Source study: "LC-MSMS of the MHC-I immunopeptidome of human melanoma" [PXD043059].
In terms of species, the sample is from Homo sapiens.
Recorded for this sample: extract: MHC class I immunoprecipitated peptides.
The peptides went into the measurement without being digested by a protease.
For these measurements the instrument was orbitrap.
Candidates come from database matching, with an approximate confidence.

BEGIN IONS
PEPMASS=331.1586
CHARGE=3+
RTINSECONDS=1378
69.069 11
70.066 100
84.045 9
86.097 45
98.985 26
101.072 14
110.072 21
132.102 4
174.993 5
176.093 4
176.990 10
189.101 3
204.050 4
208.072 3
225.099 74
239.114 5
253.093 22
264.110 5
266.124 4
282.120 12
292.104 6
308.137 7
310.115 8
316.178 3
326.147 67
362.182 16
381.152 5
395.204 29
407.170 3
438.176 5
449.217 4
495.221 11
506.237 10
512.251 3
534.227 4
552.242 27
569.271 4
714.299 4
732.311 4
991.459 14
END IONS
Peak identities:
| m/z | ion |
|---|---|
| 132.10 | y1 |
| 512.25 | y4 |
| 569.27 | y5 |
| 225.10 | b2 |
| 326.15 | b3 |
| 732.31 | b7 |
| 495.22 | y4-17 |
| 552.24 | y5-17 |
| 308.14 | b3-18 |
| 714.30 | b7-18 |
| 991.46 | precursor |
| 239.11 | internal HT |
| 253.09 | internal DH |
| 266.12 | internal HQ |
| 310.12 | internal GDH |
| 381.15 | internal DHQ |
| 407.17 | internal PGDH |
| 438.18 | internal GDHQ |
| 70.07 | immonium P |
| 84.05 | immonium Q-17 |
| 86.10 | immonium L/I |
| 101.07 | immonium Q |
| 110.07 | immonium H |
Interpretation: SHTPGDHQI (firm, 99%)
Chemical formula: C41H62N14O15; Share of listed intensity explained: 75%; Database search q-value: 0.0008; Measured neutral mass: 990.454 Da; Stretches of unproven order: S1-H2, D6-H7